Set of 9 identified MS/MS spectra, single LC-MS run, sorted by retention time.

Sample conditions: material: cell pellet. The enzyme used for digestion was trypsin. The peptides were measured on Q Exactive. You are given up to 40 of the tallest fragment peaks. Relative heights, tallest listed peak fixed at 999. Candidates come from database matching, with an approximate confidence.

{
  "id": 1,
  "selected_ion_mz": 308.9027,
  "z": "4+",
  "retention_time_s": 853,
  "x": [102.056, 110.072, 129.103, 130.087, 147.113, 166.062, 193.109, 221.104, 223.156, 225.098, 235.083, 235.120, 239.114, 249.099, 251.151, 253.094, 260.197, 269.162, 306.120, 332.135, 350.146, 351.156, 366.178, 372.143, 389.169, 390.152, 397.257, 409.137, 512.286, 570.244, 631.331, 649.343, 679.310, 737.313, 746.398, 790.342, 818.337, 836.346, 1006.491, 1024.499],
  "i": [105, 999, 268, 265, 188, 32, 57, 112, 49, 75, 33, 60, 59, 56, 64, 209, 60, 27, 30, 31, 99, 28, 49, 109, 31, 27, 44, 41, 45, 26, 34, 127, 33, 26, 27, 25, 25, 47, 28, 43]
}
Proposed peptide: M[Oxidation]THTPHDHLK
Estimated probability: 99%
Monoisotopic mass: 1231.5768 Da
Backbone bonds with an ion: 6 of 9
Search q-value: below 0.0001
Peak assignments: immonium H at 110.072, y1-H2O at 129.103, y1-NH3 at 130.087, y1 at 147.113, TH-H2O internal at 221.104, HL-CO internal at 223.156, HD-CO internal at 225.098, PH internal at 235.120, TH internal at 239.114, HL internal at 251.151, HD internal at 253.094, y2 at 260.197, PHD internal at 350.146, DHL internal at 366.178, HDH internal at 390.152, y3 at 397.257, y4 at 512.286, y5-H2O at 631.331, y5 at 649.343, y6 at 746.398

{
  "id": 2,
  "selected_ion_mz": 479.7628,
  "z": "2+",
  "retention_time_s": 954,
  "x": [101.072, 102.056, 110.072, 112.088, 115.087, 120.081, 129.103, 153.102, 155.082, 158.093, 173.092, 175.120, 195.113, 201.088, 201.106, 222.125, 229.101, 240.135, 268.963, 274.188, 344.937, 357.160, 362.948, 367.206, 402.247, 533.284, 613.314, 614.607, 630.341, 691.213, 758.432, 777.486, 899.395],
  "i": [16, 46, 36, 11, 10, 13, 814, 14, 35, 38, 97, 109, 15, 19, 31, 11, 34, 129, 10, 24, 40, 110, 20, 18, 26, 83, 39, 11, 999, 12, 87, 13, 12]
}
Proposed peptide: AEKPMQVR
Estimated probability: 99%
Monoisotopic mass: 957.5066 Da
Backbone bonds with an ion: 6 of 7
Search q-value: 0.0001
Peak assignments: immonium Q at 101.072, immonium E at 102.056, immonium R-NH3 at 112.088, y1-NH3 at 158.093, a2 at 173.092, y1 at 175.120, b2 at 201.088, PM-CO internal at 201.106, PM internal at 229.101, y2 at 274.188, PMQ internal at 357.160, y3 at 402.247, y4 at 533.284, y5-NH3 at 613.314, y5 at 630.341, y6 at 758.432

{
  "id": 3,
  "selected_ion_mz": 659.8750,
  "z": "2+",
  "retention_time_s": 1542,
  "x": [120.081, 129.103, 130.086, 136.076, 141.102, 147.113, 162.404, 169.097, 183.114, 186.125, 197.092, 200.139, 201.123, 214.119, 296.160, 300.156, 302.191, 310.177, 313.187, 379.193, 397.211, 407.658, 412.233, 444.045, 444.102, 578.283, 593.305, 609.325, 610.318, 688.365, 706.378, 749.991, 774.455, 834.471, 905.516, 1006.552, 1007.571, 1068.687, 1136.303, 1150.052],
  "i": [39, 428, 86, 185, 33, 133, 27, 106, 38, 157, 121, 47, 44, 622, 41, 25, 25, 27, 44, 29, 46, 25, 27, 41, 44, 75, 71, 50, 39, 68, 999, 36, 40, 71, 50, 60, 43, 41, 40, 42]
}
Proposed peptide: VNVTAKPPTTYK
Estimated probability: 99%
Monoisotopic mass: 1317.7293 Da
Backbone bonds with an ion: 8 of 11
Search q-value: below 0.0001
Peak assignments: y1-H2O at 129.103, y1-NH3 at 130.086, immonium Y at 136.076, y1 at 147.113, VT-H2O internal at 183.114, a2 at 186.125, b2-NH3 at 197.092, AK internal at 200.139, VT internal at 201.123, b2 at 214.119, b3-NH3 at 296.160, PTT internal at 300.156, y2 at 310.177, b3 at 313.187, b4-NH3 at 397.211, y5 at 609.325, y6-H2O at 688.365, y6 at 706.378, y7 at 834.471, y8 at 905.516, y9 at 1006.552

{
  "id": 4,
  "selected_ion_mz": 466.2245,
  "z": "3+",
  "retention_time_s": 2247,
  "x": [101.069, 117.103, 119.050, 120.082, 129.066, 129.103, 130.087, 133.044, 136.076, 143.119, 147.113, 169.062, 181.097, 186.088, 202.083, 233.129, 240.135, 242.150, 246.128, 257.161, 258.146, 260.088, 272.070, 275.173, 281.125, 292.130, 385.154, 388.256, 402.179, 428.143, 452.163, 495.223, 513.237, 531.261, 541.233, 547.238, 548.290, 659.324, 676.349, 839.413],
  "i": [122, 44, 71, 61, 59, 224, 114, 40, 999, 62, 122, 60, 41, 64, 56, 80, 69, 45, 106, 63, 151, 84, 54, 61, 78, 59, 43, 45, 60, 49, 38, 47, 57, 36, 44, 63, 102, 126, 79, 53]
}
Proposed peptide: ANSDGLYQC[Carbamidomethyl]LQK
Estimated probability: 99%
Monoisotopic mass: 1395.6453 Da
Backbone bonds with an ion: 7 of 11
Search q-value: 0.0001
Peak assignments: y1-H2O at 129.103, y1-NH3 at 130.087, immonium C(cam) at 133.044, immonium Y at 136.076, y1 at 147.113, b2-NH3 at 169.062, b2 at 186.088, NS internal at 202.083, LQ internal at 242.150, y2-H2O at 257.161, y2-NH3 at 258.146, SDG internal at 260.088, y2 at 275.173, YQ internal at 292.130, y3 at 388.256, b5-NH3 at 428.143, YQC[Carbamidomethyl] internal at 452.163, y4-NH3 at 531.261, b6-NH3 at 541.233, y4 at 548.290, y5-NH3 at 659.324, y5 at 676.349, y6 at 839.413

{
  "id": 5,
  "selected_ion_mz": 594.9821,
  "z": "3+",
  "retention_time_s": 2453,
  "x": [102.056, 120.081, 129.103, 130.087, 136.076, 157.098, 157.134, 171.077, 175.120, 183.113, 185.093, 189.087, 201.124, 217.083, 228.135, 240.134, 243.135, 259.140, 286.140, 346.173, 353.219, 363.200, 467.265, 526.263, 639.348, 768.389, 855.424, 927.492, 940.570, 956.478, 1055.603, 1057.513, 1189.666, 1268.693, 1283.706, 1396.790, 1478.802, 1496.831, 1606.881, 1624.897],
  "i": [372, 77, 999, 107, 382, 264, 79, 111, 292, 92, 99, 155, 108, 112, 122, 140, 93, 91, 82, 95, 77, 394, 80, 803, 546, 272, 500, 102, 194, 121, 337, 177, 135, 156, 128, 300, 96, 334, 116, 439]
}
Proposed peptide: QKLNLETTSELYSTR
Estimated probability: 99%
Monoisotopic mass: 1781.9159 Da
Backbone bonds with an ion: 8 of 14
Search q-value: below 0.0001
Peak assignments: immonium E at 102.056, immonium Y at 136.076, TS-H2O internal at 171.077, y1 at 175.120, TS internal at 189.087, SE internal at 217.083, LN internal at 228.135, b2-NH3 at 240.134, LE internal at 243.135, y2-NH3 at 259.140, y3-NH3 at 346.173, b3-NH3 at 353.219, y3 at 363.200, b4-NH3 at 467.265, y4 at 526.263, y5 at 639.348, y6 at 768.389, y7 at 855.424, y8 at 956.478, y9 at 1057.513
Probable second peptide in the scan: GVEVLLDDRVERPGVK, charge 3, m/z 594.34; its peaks: b2 at 157.098, b3 at 286.140, y8 at 940.570, y9 at 1055.603, y11 at 1283.706, y12 at 1396.790, b13 at 1478.802, y14 at 1624.897

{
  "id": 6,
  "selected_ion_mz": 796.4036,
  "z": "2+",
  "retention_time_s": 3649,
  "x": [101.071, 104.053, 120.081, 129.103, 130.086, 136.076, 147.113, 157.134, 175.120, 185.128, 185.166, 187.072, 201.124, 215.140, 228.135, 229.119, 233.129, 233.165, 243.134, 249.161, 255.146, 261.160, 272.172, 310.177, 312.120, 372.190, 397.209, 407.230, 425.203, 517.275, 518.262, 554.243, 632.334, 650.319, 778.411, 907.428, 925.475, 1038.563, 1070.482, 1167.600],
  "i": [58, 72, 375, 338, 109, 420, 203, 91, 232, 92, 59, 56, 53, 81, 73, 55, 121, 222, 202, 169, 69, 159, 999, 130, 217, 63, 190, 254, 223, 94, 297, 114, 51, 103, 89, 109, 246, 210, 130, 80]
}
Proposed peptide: [Gln->pyro-Glu]-QEALELFKDQPYK
Estimated probability: 99%
Monoisotopic mass: 1590.7930 Da
Backbone bonds with an ion: 9 of 12
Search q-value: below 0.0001
Peak assignments: immonium Q at 101.071, immonium F at 120.081, y1-H2O at 129.103, y1-NH3 at 130.086, immonium Y at 136.076, y1 at 147.113, AL-CO internal at 157.134, AL internal at 185.128, LE-CO internal at 215.140, LF-CO internal at 233.165, LE internal at 243.134, LF internal at 261.160, y2 at 310.177, b3 at 312.120, KDQ internal at 372.190, a4 at 397.209, y3 at 407.230, b4 at 425.203, y4-H2O at 517.275, y4-NH3 at 518.262, b5 at 554.243, y10-NH3++ at 632.334, y5 at 650.319, y6 at 778.411, y7 at 925.475, y8 at 1038.563, y9 at 1167.600

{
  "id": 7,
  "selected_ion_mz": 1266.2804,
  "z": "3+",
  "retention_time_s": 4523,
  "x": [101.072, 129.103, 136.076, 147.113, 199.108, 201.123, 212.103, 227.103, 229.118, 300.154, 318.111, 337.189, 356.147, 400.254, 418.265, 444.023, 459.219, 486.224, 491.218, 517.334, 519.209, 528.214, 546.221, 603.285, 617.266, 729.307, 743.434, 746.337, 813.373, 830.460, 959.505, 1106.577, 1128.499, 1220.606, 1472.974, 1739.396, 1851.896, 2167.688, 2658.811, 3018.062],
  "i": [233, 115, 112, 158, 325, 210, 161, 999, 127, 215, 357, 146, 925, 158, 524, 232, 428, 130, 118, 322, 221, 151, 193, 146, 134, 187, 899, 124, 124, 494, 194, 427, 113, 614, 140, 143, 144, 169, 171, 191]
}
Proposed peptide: EVAMDAITNSDQSIQTQLPEEYLNFESPEVGTLK
Estimated probability: 90%
Monoisotopic mass: 3795.8037 Da
Backbone bonds with an ion: 13 of 33
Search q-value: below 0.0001
Peak assignments: immonium Q at 101.072, y1-H2O at 129.103, immonium Y at 136.076, y1 at 147.113, PE-CO internal at 199.108, a2 at 201.123, PE internal at 227.103, b2 at 229.118, b3 at 300.154, AMD internal at 318.111, PEE internal at 356.147, y4-H2O at 400.254, y4 at 418.265, y5 at 517.334, PEEY internal at 519.209, b5-H2O at 528.214, b5 at 546.221, b6 at 617.266, y7 at 743.434, PEEYLN internal at 746.337, b8-H2O at 813.373, y8 at 830.460, y9 at 959.505, y10 at 1106.577, y11 at 1220.606, y16 at 1851.896

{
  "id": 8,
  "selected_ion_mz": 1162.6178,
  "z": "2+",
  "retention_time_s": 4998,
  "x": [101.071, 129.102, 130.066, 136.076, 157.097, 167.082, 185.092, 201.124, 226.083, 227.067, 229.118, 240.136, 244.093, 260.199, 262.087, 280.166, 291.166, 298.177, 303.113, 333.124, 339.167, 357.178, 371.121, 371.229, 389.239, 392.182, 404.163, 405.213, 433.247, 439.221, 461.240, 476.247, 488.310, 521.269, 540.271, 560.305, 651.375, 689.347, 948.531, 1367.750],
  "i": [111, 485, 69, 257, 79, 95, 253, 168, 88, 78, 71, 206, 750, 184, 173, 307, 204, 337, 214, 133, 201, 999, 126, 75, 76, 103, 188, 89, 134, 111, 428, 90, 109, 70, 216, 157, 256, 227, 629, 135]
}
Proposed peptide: QDLVTC[Carbamidomethyl]AAVYAALPSIYVEKL
Estimated probability: 90%
Monoisotopic mass: 2323.2134 Da
Backbone bonds with an ion: 7 of 20
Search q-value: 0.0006
Peak assignments: a1 at 101.071, immonium Y at 136.076, PS-CO internal at 157.097, PS-H2O internal at 167.082, PS internal at 185.092, VT internal at 201.124, b2-H2O at 226.083, b2-NH3 at 227.067, DL internal at 229.118, b2 at 244.093, y2 at 260.199, TC[Carbamidomethyl] internal at 262.087, LPS-H2O internal at 280.166, LPS internal at 298.177, C[Carbamidomethyl]AA internal at 303.113, TC[Carbamidomethyl]A internal at 333.124, b3-H2O at 339.167, b3 at 357.178, y3-H2O at 371.229, y3 at 389.239, YVE internal at 392.182, TC[Carbamidomethyl]AA internal at 404.163, AAVY internal at 405.213, b4-NH3 at 439.221, PSIY internal at 461.240, y4 at 488.310, b5-NH3 at 540.271, PSIYV internal at 560.305, y5 at 651.375, PSIYVE internal at 689.347, y8 at 948.531

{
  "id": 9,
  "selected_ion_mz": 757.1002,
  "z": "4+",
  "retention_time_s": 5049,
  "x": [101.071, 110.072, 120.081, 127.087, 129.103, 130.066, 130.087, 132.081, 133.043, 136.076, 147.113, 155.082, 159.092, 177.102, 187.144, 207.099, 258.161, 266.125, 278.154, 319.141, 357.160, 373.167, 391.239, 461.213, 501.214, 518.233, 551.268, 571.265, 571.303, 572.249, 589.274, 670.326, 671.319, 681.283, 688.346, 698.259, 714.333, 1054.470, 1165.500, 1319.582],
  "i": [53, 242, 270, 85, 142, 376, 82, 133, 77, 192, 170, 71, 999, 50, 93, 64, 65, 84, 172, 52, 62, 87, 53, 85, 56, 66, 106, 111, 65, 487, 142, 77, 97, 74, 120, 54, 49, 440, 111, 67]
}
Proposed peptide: QAGFNAVVWSTLDDMAHQPNEYC[Carbamidomethyl]IMK
Estimated probability: 90%
Monoisotopic mass: 3024.3568 Da
Backbone bonds with an ion: 10 of 25
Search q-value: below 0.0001
Peak assignments: a1 at 101.071, immonium H at 110.072, immonium F at 120.081, y1-H2O at 129.103, y1-NH3 at 130.087, immonium C(cam) at 133.043, immonium Y at 136.076, y1 at 147.113, immonium W at 159.092, HQ internal at 266.125, y2 at 278.154, GFN internal at 319.141, y3 at 391.239, b5-NH3 at 501.214, b5 at 518.233, y4 at 551.268, b6-H2O at 571.265, b6-NH3 at 572.249, b6 at 589.274, b7-H2O at 670.326, b7-NH3 at 671.319, b7 at 688.346, y5 at 714.333, y8 at 1054.470, y9-NH3 at 1165.500, y10 at 1319.582